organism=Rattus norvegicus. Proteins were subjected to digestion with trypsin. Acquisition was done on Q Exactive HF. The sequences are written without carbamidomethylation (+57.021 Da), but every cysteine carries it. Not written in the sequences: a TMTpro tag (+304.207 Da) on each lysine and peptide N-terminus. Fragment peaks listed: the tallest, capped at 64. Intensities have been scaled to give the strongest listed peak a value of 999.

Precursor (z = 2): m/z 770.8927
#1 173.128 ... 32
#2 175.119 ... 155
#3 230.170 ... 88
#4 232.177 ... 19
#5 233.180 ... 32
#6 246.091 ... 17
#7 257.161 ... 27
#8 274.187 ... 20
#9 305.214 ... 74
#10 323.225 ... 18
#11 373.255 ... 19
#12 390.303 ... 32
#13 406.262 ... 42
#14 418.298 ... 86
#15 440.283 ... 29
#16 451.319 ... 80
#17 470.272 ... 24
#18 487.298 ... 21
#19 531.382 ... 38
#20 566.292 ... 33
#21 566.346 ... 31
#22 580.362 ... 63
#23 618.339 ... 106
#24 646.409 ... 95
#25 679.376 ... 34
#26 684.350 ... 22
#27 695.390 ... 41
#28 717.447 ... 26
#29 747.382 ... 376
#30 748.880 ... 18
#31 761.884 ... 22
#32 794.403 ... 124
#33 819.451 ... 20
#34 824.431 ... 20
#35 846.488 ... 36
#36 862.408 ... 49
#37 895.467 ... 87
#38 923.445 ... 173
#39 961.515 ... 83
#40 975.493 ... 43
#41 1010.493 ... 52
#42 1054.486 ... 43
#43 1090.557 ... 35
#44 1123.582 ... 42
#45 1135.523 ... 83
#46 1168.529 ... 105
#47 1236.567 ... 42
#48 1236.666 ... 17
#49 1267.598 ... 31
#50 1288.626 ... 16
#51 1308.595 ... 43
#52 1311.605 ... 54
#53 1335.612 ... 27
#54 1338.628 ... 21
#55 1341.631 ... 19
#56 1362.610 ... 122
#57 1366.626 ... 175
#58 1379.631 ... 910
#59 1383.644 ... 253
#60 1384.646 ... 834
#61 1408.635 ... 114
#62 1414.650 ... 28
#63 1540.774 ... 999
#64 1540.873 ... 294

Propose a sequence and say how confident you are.
#1 TCLDEMNVVR: 0.99

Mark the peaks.
175.12 → y1
257.16 → y2-17
274.19 → y2
305.21 → cleaved tag
373.26 → y3
406.26 → b1
470.27 → y4-17
487.30 → y4
566.29 → b2
618.34 → y5
679.38 → b3
747.38 → y6
761.88 → precursor-18^2
794.40 → b4
862.41 → y7
923.45 → b5
975.49 → y8
1054.49 → b6
1135.52 → y9
1168.53 → b7
1267.60 → b8
1540.77 → precursor
Probable second peptide in the scan: LIDAEDEK, charge 2, m/z 770.94; its peaks: y1 451.32, b2 531.38, y2 580.36, b3 646.41, y3 695.39, b4 717.45, y4 824.43, b5 846.49, y5 895.47, b6 961.52, y6 1010.49, b7 1090.56, y7 1123.58